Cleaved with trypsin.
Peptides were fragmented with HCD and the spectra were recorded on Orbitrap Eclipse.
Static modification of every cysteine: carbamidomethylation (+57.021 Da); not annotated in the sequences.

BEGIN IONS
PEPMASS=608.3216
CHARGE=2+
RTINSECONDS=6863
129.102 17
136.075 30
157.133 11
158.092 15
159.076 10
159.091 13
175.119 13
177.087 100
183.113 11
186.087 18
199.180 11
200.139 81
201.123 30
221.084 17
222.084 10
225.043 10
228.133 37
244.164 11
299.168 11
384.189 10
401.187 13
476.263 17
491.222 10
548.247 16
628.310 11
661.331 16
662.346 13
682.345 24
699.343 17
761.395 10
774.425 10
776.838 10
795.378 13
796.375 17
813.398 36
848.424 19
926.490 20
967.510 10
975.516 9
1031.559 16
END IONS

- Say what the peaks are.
    177.087 y2
  228.133 b2
  299.168 b3
  682.345 b7
  813.398 b8
  926.490 b9
  159.076 y2-H2O
  795.378 b8-H2O
  796.375 b8-NH3
  200.139 a2
  158.092 int AN-CO
  183.113 int LS-H2O
  186.087 int AN
  201.123 int LS
  384.189 int ANPT
  401.187 int PTAM

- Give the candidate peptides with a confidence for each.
  NIANPTAMLLSA (near certain, 99%)

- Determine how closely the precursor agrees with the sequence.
  By calculation the m/z is 608.3237, which means an error of -3.5 ppm.

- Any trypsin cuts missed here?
  Missed sites: 0.

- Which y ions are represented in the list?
  y2.

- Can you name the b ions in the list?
  b2, b3, b7, b8 and b9.